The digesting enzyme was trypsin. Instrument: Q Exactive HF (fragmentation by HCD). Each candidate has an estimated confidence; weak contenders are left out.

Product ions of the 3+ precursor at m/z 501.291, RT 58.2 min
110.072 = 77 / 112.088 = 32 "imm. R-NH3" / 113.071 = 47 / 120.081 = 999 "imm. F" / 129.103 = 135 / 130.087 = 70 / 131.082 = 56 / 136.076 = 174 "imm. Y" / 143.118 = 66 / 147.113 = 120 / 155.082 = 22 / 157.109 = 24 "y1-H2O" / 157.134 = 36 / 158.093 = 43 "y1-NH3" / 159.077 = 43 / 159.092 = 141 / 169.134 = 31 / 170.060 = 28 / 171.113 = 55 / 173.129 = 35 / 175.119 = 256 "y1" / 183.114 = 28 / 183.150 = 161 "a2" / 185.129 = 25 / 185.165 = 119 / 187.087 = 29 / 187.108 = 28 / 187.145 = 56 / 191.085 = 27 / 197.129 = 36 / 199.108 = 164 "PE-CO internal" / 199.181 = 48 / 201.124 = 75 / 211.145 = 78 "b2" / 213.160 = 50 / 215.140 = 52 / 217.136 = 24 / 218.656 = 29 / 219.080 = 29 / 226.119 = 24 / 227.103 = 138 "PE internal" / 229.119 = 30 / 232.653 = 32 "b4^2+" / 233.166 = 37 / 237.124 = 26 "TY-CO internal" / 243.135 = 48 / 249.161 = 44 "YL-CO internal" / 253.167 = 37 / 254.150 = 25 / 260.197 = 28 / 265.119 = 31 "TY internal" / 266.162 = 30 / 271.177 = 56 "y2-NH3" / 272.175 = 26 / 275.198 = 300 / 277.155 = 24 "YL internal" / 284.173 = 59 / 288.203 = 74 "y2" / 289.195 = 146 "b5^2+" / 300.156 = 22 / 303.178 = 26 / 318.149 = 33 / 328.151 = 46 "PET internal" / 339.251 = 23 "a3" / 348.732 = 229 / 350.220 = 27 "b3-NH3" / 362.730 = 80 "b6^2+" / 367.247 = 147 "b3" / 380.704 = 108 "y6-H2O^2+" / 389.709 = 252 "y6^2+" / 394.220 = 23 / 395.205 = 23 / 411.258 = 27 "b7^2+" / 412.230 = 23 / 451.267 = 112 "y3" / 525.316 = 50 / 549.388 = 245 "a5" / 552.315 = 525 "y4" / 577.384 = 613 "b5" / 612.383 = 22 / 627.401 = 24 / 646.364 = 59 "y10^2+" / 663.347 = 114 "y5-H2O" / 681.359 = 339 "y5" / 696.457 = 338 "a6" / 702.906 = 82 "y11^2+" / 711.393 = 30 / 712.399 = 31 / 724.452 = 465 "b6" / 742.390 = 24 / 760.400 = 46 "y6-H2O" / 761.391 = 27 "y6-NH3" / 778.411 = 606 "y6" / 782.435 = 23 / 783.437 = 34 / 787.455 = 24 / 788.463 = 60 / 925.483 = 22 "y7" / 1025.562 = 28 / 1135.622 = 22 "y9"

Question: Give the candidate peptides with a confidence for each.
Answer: PIRPIFPETYLR
ID confidence: very high, 99%

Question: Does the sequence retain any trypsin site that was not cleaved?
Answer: The peptide contains none.

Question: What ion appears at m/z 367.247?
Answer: The peak at m/z 367.247 belongs to b3, i.e. the first 3 residues (PIR), charge 1+.

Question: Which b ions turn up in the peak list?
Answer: b2, b3, b4, b5, b6 and b7.